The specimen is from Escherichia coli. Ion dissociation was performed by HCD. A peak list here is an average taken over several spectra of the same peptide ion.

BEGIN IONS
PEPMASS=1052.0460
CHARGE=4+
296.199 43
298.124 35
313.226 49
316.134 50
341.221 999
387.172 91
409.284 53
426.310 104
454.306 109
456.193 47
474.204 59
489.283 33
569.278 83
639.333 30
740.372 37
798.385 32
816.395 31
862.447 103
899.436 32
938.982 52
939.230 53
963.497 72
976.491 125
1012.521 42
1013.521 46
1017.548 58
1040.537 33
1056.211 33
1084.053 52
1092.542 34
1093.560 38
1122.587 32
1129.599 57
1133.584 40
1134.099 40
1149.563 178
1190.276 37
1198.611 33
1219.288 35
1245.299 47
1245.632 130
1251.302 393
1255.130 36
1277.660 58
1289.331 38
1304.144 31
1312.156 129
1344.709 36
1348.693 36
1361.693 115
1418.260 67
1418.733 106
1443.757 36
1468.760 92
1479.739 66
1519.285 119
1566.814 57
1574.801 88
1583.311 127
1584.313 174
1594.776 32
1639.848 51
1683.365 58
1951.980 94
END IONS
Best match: LNLIPSMASIQTTLVNNEVSKPLFDMAKGETPFEINSR (99%)
Modifications: none
Molecular formula: C185H302N48O59S2
Cleavages seen: 23 of 37
Source protein: Protein YdgA (ydgA, P77804)
Protein's organism: Escherichia coli
Identified fragments: 298.124: internal PSM-H2O | 313.226: a3 | 316.134: internal PSM | 341.221: b3 | 387.172: internal PSMA | 426.310: a4 | 454.306: b4 | 474.204: internal PSMAS | 489.283: y4 | 639.333: y11 2+ | 740.372: y13 2+ | 862.447: y7 | 963.497: y8 | 976.491: y17 2+ | 1040.537: y18 2+ | 1084.053: y19 2+ | 1092.542: y9 | 1093.560: y29 3+ | 1122.587: y30 3+ | 1133.584: y20 2+ | 1134.099: y20 2+ M+1 | 1149.563: y10 | 1251.302: y34 3+ | 1255.130: y22 2+ | 1277.660: y11 | 1312.156: y23 2+ | 1348.693: y12 | 1361.693: y24 2+ | 1468.760: y26 2+ | 1479.739: y13 | 1519.285: y27 2+ | 1574.801: y28-NH3 2+ | 1583.311: y28 2+ | 1594.776: y14 | 1639.848: y29 2+ | 1683.365: y30 2+ | 1951.980: y17